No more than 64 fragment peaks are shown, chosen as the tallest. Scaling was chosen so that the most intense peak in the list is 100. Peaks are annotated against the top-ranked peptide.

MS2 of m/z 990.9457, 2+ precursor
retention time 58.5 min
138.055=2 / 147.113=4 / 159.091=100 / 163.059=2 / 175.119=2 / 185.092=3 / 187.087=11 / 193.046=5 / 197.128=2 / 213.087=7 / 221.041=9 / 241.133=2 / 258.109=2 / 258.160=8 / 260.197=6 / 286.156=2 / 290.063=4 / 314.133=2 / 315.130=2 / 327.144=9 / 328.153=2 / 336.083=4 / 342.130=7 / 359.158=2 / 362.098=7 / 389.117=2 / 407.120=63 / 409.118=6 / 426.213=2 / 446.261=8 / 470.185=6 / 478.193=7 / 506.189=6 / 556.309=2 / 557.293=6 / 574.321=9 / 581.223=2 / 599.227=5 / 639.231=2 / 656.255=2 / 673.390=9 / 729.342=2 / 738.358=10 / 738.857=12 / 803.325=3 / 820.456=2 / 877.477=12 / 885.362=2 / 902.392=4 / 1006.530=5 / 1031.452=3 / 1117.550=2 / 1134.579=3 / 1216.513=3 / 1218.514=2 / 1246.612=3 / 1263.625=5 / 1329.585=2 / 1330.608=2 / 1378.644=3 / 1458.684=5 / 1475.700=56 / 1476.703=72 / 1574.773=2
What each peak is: y1 (147.113); Imm-W (159.091); int PD-CO (185.092); a2 (193.046); int VP (197.128); int PD (213.087); b2 (221.041); int EQ (258.109); int WV-CO (258.160); y2 (260.197); int WV (286.156); int QEG (315.130); int C[Methylthio]W (336.083); int PDE (342.130); b3 (407.120); y4 (446.261); int PDEQ (470.185); a4 (478.193); b4 (506.189); y5-H2O (556.309); y5-NH3 (557.293); y5 (574.321); int PDEQE (599.227); int PDEQEG (656.255); y6 (673.390); y13²⁺ (738.358); y13²⁺ M+1 (738.857); y7 (820.456); y8 (877.477); y9 (1006.530); y10-NH3 (1117.550); y10 (1134.579); y11 (1263.625); y12 (1378.644); y13-NH3 (1458.684); y13 (1475.700); y13 M+1 (1476.703); y14 (1574.773)
Top candidate: AC[Methylthio]WVPDEQEGFVQGEIK 0.99
Modifications: methylthio (MMTS) blocking on C2
Molecular formula: C87H129N21O28S2
Monoisotopic mass: 1979.8757 Da
Matched intensity: 86%
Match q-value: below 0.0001
Protein match: Myosin heavy chain, muscle-like isoform X2 (LOC103524328, A0A3Q0JLG5)
Position in protein: 38-54
Species: Diaphorina citri

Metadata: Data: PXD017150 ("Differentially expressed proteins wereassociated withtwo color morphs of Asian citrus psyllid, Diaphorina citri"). The sample analysed here came from Diaphorina citri. The digestion used trypsin. Analysis was carried out on Q Exactive.